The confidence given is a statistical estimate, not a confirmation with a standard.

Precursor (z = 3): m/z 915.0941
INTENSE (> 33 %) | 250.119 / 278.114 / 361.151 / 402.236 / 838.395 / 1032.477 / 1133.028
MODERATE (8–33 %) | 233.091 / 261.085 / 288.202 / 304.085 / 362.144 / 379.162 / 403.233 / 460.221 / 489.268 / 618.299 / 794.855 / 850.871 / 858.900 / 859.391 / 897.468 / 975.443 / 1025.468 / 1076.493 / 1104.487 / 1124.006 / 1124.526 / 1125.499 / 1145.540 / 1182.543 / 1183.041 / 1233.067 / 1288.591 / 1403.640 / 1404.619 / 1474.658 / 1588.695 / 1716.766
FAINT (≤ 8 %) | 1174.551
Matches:
1. DYTVGGTGYLQNADEIGHGYETPGTK: 90%
Molecular formula: C119H175N31O44
Calculated mass: 2742.2409 Da
Precursor mass error: +7.1 ppm
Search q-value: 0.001
Peak identities: 402.24 is y4, 1288.59 is y12, 1403.64 is y13, 1474.66 is y14, 1588.70 is y15, 794.86 is y15++, 1716.77 is y16, 858.90 is y16++, 1025.47 is y19++, 1104.49 is y21++, 1133.03 is y22++, 1182.54 is y23++, 1233.07 is y24++, 1124.01 is y22-H2O++, 1124.53 is y22-NH3++, 261.09 is b2-H2O, 1183.04 is y23++ isotope

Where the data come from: The analysed material came from Maribacter sp. MAR_2009_72. Conditions of this sample: strain: MAR_2009_72 (DSM 29384); material: cells; medium: HaHa_100V with 0.3 g/L casamino acids; treatment: galactose; dose: 2 g/L; time: harvest at OD600 0.25. Proteolysis: trypsin. The mass spectrometer used was Q Exactive HF, with HCD as the fragmentation method.